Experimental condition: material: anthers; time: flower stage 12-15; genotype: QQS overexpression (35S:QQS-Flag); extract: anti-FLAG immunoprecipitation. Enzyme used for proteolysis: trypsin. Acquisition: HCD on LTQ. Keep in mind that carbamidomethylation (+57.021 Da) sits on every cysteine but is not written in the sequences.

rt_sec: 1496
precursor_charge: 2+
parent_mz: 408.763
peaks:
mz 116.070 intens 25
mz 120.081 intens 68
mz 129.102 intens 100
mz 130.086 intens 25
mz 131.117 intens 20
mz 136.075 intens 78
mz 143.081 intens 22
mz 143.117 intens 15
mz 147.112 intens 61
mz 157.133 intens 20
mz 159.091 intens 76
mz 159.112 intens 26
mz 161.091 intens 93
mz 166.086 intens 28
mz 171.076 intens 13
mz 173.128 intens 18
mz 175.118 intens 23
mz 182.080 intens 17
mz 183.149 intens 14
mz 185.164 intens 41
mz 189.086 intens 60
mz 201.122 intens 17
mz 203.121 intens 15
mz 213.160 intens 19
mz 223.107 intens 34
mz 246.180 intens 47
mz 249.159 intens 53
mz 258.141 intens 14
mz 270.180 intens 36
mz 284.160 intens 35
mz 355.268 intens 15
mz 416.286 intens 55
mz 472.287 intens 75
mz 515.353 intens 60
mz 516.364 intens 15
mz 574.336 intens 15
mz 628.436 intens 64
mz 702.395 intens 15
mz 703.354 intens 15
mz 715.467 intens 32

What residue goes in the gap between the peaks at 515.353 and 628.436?
The peaks are 113.083 apart, matching leucine or isoleucine (L/I) with residue mass 113.084.

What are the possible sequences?
TSLVGIVK
Assignment confidence: almost certain

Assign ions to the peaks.
129.102 is y1-18; 161.091 is a2; 628.436 is y6; 147.112 is y1; 515.353 is y5; 189.086 is b2; 416.286 is y4; 246.180 is y2; 270.180 is internal LVG; 284.160 is b3-18; 715.467 is y7; 130.086 is y1-17; 171.076 is b2-18

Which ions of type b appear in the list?
b2.

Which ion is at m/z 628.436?
The peak at m/z 628.436 comes from y6, that is, the last 6 residues (LVGIVK), charge 1+.

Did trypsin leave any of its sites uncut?
No site was missed.

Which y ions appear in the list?
y1, y2, y4, y5, y6 and y7.